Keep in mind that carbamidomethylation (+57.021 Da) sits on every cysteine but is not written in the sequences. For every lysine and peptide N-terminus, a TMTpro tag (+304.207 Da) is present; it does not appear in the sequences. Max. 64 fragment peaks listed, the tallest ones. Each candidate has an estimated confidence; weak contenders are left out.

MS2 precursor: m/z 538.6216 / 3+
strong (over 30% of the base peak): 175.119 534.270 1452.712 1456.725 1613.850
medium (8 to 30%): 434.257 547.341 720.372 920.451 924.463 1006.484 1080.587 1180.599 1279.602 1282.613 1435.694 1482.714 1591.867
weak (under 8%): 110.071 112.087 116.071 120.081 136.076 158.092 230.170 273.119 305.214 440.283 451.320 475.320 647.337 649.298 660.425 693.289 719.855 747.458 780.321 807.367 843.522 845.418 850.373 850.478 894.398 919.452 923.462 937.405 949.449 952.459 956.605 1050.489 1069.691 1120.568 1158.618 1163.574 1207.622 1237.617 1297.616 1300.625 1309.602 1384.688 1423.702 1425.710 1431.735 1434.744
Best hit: EILSPVDIMDR + a sodium ion in place of a proton (+21.982 Da) (site open), 0.90
Observed mass: 1612.843 Da
What each peak is: 112.09 imm R-NH3 | 158.09 y1-NH3 | 175.12 y1 | 273.12 y2-NH3 | 305.21 intact tag | 434.26 b1 | 534.27 y4 | 547.34 b2 | 660.43 b3 | 693.29 internal PVD[+21.9819]IMD | 747.46 b4 | 850.37 y7-NH3 | 937.41 y8-NH3 | 1050.49 y9-NH3 | 1080.59 b7 | 1163.57 y10-NH3 | 1180.60 y10 | 1613.85 precursor

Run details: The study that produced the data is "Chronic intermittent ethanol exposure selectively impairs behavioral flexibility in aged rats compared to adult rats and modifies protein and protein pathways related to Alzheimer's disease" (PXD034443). Sample from Rattus norvegicus. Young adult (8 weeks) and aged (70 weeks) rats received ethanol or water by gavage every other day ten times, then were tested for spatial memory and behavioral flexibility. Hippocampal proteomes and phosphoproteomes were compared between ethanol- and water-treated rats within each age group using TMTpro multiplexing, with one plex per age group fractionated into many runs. Experimental condition: material: hippocampus; time: aged (70 weeks old at start); tmt mix: ethanol gavage and water gavage rats; fraction: 21. Cleavage enzyme: trypsin. Source instrument: Q Exactive HF.